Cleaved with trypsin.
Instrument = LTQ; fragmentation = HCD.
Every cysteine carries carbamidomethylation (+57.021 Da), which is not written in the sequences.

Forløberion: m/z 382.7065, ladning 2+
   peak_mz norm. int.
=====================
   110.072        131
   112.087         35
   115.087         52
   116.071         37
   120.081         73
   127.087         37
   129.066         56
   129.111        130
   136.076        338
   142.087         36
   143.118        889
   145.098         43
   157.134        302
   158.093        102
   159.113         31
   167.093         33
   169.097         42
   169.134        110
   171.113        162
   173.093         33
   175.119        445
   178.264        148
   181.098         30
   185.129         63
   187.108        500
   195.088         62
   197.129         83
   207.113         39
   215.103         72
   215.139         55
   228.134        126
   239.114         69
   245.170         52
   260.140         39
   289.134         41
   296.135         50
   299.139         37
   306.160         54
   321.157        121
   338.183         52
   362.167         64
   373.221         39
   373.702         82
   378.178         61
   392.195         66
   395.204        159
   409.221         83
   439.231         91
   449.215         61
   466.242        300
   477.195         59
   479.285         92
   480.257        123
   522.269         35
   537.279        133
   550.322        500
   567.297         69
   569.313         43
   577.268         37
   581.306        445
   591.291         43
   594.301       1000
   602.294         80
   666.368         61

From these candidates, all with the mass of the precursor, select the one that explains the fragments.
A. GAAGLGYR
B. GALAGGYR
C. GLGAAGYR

Answer: C

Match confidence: very high, 99%
Peaks accounted for: y1+ at 175.119 | y2+ at 338.183 | y3+ at 395.204 | y4+ at 466.242 | y5+ at 537.279 | y6+ at 594.301 | b2+ at 171.113 | b3+ at 228.134 | y1-NH3+ at 158.093 | y2-NH3+ at 321.157 | y3-NH3+ at 378.178 | y4-NH3+ at 449.215 | y6-NH3+ at 577.268 | b6-H2O+ at 409.221 | a2+ at 143.118 | p-H2O++ at 373.702 | internal GA at 129.066 | imm(R-NH3) at 112.087 | imm(Y) at 136.076